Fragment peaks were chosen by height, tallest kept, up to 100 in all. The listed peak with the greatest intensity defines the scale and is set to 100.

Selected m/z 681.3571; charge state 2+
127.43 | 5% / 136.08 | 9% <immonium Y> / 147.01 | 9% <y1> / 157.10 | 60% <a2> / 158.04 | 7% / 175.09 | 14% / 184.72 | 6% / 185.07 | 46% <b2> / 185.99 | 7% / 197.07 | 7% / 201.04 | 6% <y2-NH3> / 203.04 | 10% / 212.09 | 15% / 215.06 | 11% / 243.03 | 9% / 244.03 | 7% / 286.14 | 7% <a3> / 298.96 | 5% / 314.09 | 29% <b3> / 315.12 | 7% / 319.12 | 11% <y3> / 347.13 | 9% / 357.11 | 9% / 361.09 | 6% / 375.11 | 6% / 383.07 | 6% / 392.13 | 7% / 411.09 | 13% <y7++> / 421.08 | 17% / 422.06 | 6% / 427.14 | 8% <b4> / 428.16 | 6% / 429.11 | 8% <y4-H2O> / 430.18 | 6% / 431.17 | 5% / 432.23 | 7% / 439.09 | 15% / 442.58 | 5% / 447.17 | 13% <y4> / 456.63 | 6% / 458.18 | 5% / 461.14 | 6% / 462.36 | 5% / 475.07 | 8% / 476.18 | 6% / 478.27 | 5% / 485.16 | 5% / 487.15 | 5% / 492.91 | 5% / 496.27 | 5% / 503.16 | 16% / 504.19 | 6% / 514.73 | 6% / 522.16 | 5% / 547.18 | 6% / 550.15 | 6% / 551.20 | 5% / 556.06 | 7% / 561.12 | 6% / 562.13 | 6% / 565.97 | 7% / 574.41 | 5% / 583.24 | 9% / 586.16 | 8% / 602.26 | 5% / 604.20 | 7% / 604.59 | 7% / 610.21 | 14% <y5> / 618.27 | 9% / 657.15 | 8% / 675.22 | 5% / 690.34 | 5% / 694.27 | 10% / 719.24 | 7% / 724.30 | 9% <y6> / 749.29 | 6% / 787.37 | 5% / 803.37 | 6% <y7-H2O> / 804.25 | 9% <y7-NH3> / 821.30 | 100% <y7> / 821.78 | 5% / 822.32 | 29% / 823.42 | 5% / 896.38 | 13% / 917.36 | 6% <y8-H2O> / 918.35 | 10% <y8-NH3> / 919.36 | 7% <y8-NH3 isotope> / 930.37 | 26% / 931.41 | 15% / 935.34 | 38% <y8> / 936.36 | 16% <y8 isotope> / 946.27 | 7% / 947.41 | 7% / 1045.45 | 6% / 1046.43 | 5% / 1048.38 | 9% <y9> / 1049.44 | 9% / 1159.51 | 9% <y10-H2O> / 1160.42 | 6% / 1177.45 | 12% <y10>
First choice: ALEINPNYQTAK (confident)
Error: +0.7 ppm
Backbone bonds with an ion: 9 of 11
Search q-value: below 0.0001
Protein match: Methyltransferase FkbM family (Tery_1251, Q116H8)
Position in protein: 167-178
Taxon: Trichodesmium erythraeum
Order not fixed by the main ion series: A1-L2, T10-A11

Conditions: Biological source: Trichodesmium erythraeum IMS101. Recorded for this sample: strain: IMS101. Digestion of the proteins employed trypsin. The spectra were recorded on Orbitrap Fusion. Fragments were measured at unit resolution, so match them within 0.5 m/z.